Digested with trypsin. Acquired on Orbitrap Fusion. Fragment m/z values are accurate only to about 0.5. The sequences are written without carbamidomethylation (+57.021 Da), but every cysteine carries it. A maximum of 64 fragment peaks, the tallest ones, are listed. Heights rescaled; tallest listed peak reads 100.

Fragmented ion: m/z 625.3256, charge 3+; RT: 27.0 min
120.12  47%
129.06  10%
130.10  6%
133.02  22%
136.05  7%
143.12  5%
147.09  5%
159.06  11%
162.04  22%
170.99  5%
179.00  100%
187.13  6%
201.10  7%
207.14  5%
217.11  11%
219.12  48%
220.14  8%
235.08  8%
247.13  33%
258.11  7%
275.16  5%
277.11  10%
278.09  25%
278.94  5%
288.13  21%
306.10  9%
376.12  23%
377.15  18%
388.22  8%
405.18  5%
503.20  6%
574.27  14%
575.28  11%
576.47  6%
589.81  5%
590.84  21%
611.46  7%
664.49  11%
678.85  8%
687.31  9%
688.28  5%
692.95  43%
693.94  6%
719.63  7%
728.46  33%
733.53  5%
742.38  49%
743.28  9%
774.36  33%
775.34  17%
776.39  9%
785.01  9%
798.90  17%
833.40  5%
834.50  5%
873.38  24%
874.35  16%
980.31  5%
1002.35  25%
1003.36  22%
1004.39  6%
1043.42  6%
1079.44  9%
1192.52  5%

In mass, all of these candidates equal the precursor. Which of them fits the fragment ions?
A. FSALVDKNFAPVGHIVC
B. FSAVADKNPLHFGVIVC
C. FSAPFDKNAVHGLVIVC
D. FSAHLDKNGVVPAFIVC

B fits best. Looking at matched b and y ions, we get 9 for A, 15 for B, 8 for C and 8 for D.

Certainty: very strong, 99%
Peak assignments: 120.12 immonium F | 179.00 y_1 | 207.14 a_2 | 217.11 b_2-H2O | 235.08 b_2 | 278.09 y_2 | 288.13 b_3-H2O | 306.10 b_3 | 405.18 b_4 | 590.84 b_11^2+ | 664.49 b_12^2+ | 692.95 b_13^2+ | 733.53 b_14-H2O^2+ | 742.38 b_14^2+ | 785.01 y_14^2+ | 798.90 b_15^2+ | 833.40 b_8 | 1043.42 b_10